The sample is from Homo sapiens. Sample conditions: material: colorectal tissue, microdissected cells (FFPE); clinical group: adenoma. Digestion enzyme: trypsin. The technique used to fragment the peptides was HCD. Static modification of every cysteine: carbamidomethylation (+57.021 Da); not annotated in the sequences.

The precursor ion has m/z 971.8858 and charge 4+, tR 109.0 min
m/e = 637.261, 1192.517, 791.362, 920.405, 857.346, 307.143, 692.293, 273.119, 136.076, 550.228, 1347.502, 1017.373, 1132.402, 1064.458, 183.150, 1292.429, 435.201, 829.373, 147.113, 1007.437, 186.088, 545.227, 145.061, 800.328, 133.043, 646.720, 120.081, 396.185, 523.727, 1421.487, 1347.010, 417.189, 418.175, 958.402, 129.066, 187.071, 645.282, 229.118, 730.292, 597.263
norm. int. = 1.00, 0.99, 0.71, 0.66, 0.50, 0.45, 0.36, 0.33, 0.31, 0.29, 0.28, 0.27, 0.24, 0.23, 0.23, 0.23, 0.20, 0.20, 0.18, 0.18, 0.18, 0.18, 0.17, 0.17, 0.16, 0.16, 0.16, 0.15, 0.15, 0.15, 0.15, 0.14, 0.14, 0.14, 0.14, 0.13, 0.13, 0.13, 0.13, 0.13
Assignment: RNNCFVESGQPICGNGMVEQGEECDCGYSDQCK
Probability: 99%
Mods: only the fixed ones; Monoisotopic mass: 3883.5059 Da; Intensity explained: 91%; Protein match: Disintegrin and metalloproteinase domain-containing protein 10 (ADAM10, O14672); Observed mass: 3883.514 Da; Order not fixed by the main ion series: R1-C4, I12-E22
Marked peaks:
| m/z | ion |
|---|---|
| 147.113 | y1 |
| 307.143 | y2 |
| 435.201 | y3 |
| 550.228 | y4 |
| 637.261 | y5 |
| 800.328 | y6 |
| 857.346 | y7 |
| 1017.373 | y8 |
| 1132.402 | y9 |
| 1292.429 | y10 |
| 646.720 | y10++ |
| 1421.487 | y11 |
| 1347.010 | y23++ |
| 545.227 | b4 |
| 273.119 | b4++ |
| 692.293 | b5 |
| 791.362 | b6 |
| 396.185 | b6++ |
| 920.405 | b7 |
| 1007.437 | b8 |
| 1064.458 | b9 |
| 1192.517 | b10 |
| 645.282 | b11++ |
| 417.189 | y3-H2O |
| 418.175 | y3-NH3 |
| 523.727 | b9-H2O++ |
| 145.061 | int(SG) |
| 186.088 | int(GQ) |
| 187.071 | int(GE) |
| 229.118 | int(VE) |
| 120.081 | imm. F |
| 133.043 | imm. C(cam) |
| 136.076 | imm. Y |
| 1347.502 | y23++ isotope |